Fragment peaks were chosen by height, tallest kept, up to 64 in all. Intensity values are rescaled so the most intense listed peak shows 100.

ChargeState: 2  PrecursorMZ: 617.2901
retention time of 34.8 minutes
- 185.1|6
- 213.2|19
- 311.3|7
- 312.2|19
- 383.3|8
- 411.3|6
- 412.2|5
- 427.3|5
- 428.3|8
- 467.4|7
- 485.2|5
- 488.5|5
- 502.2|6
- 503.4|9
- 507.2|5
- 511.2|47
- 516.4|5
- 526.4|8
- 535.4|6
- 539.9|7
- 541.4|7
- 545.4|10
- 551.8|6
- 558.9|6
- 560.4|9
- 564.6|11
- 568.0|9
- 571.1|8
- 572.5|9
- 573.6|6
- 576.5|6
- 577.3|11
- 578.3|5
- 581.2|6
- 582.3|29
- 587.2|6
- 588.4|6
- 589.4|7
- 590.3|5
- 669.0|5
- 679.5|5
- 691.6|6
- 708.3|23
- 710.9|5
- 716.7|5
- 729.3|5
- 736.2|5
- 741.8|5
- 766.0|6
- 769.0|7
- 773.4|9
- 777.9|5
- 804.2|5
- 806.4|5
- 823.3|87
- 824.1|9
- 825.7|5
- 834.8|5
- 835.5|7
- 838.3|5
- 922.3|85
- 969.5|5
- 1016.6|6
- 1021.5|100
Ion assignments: {"y5": 708.3, "y6": 823.3, "y7": 922.3, "y8": 1021.5, "y8^2": 511.2, "b2": 213.2, "b3": 312.2, "b4": 411.3, "b5": 526.4, "a2": 185.1, "a4": 383.3, "y6+i": 824.1}
Suggested sequence: LVVVDC(cam)ES(fo)ER
Confidence: 0.85
Mods: carbamidomethylation on C6 and formylation on S8 | Chemical formula: C50H84N14O20S | Calculated mass: 1232.5707 Da | Error: -4.1 ppm | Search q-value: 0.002 | Neutral mass: 1232.566 Da | Stretches of unproven order: L1-V2, C6-R10

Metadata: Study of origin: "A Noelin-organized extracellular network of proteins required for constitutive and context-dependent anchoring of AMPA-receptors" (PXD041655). The study's record names Mus musculus and Rattus norvegicus. Enzymatic digestion was performed using trypsin. Note that fragmentation was by CID. MS2 resolution: low (0.5 m/z tolerance).